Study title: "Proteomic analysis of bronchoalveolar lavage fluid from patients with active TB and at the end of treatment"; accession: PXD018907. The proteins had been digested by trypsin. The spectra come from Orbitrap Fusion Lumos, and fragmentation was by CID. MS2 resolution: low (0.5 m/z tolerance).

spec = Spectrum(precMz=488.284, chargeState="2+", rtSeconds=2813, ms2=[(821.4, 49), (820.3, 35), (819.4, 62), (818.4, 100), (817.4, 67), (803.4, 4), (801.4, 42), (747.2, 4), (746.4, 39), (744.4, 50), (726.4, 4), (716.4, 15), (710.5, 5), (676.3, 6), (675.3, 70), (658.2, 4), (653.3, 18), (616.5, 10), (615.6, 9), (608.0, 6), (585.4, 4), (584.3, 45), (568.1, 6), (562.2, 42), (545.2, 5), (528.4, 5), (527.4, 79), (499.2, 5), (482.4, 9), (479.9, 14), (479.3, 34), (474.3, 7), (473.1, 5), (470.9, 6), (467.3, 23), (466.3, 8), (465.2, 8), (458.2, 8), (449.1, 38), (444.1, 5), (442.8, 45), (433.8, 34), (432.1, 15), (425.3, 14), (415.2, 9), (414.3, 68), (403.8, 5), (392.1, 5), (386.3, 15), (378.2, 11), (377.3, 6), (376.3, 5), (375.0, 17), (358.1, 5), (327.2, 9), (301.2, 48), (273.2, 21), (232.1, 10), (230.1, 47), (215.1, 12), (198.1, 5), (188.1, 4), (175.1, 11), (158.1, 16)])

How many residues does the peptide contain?
Residue count: 7.

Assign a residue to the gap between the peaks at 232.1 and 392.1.
Measured gap 160.0 versus residue mass 160.0: a match to cysteine (C) with carbamidomethylation.

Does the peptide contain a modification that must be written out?
Yes, specifically a TMT 6/10/11-plex tag on the N-terminus and carbamidomethylation on C5.

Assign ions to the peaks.
y1-NH3+ (158.1); y1+ (175.1); y2-NH3+ (215.1); y2+ (232.1); a1+ (273.2); b1+ (301.2); y3-NH3+ (375.0); a2+ (386.3); y3+ (392.1); b2+ (414.3); b2+ 13C (415.2); y4-NH3+ (432.1); y4+ (449.1); p-H2O++ (479.3); a3+ (499.2); b3+ (527.4); b3+ 13C (528.4); y5-NH3+ (545.2); y5+ (562.2); b4+ (584.3); b4+ 13C (585.4); y6+ (675.3); y6+ 13C (676.3); a5+ (716.4); b5-H2O+ (726.4); b5+ (744.4); b6+ (801.4)

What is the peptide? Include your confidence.
(+229.16)-ALLGC(+57.02)GR
Match confidence: 99%
Also possible: none close

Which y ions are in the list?
y1, y2, y3, y4, y5 and y6.

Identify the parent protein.
Aldehyde dehydrogenase family 3 member B1 (ALDH3B1, P43353), residues 296 to 302.

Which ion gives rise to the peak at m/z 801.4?
m/z 801.4 is assigned as b6+, that is, the first 6 residues (ALLGCG), charge 1+.